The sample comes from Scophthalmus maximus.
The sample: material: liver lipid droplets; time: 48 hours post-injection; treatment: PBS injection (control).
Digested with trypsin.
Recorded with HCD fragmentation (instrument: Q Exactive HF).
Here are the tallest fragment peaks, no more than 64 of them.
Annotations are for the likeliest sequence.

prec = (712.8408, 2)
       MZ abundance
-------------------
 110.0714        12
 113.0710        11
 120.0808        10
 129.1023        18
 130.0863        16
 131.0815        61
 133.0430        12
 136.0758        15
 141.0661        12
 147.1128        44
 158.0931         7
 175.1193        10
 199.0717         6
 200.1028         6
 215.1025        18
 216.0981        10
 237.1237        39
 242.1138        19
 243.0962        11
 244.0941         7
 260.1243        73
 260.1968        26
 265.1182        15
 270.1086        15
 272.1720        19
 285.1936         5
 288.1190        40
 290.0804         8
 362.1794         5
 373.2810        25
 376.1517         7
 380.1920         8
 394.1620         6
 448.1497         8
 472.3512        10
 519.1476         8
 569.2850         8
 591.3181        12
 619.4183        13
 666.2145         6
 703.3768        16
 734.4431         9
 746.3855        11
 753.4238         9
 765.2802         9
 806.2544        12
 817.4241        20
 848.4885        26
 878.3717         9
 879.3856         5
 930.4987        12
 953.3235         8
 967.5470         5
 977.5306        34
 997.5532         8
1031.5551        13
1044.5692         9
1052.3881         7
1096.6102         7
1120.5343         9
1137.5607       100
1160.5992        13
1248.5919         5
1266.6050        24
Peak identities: 147.1128: y1, 260.1968: y2, 373.2810: y3, 472.3512: y4, 619.4183: y5, 734.4431: y6, 848.4885: y7, 977.5306: y8, 1137.5607: y9, 569.2850: y9++, 1266.6050: y10, 288.1190: b2, 448.1497: b3, 806.2544: b6, 953.3235: b7, 129.1023: y1-H2O, 130.0863: y1-NH3, 1120.5343: y9-NH3, 1248.5919: y10-H2O, 270.1086: b2-H2O, 131.0815: a1, 260.1243: a2, 216.0981: internal EN-CO, 244.0941: internal EN, 290.0804: internal EC(+57.02), 519.1476: internal C(+57.02)END, 120.0808: immonium F, 133.0430: immonium C(cam)
Call: (+57.02)-TEC(+57.02)ENDFVLIK
Posterior probability: 0.55
Lower-ranked matches: something unlisted (0.45)
Neutral mass: 1423.667 Da